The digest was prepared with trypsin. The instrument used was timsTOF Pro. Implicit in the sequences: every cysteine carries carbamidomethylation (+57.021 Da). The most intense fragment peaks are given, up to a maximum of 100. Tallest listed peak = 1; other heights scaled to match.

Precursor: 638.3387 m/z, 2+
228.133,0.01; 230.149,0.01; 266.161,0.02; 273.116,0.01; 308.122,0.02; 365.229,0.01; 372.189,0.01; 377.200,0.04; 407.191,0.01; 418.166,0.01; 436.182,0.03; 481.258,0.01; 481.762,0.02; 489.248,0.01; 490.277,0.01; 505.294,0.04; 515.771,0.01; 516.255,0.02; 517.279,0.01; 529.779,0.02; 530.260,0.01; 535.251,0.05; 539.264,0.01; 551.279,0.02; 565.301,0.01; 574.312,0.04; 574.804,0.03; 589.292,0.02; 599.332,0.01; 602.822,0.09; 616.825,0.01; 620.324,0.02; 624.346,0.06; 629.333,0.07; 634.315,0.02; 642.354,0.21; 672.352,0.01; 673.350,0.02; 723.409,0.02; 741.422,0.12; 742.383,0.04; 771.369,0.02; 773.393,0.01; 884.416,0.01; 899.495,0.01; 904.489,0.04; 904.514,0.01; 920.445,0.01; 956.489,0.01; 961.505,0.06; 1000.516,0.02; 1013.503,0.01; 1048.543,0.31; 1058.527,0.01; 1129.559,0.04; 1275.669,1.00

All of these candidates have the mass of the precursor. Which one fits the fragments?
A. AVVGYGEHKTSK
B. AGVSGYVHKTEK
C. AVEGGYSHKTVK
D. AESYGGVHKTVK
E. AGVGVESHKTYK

B = AGVSGYVHKTEK. b and y ions with a match: 3 for A, 17 for B, 2 for C, 2 for D and 5 for E.

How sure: high, 99%
Fragment annotation: 228.133: b3 | 230.149: int(KT) | 266.161: int(HK) | 308.122: int(SGY) | 365.229: int(VHK) | 372.189: b5 | 377.200: y3 | 407.191: int(VSGY) | 481.258: y8^2 | 505.294: y4 | 515.771: y9-H2O^2 | 516.255: y9-NH3^2 | 535.251: b6 | 565.301: y10-H2O^2 | 574.312: y10^2 | 602.822: y11^2 | 624.346: y5-H2O | 629.333: precursor-H2O^2 | 634.315: b7 | 642.354: y5 | 723.409: y6-H2O | 741.422: y6 | 771.369: b8 | 904.489: y7 | 961.505: y8 | 1000.516: b10 | 1048.543: y9 | 1129.559: b11 | 1275.669: precursor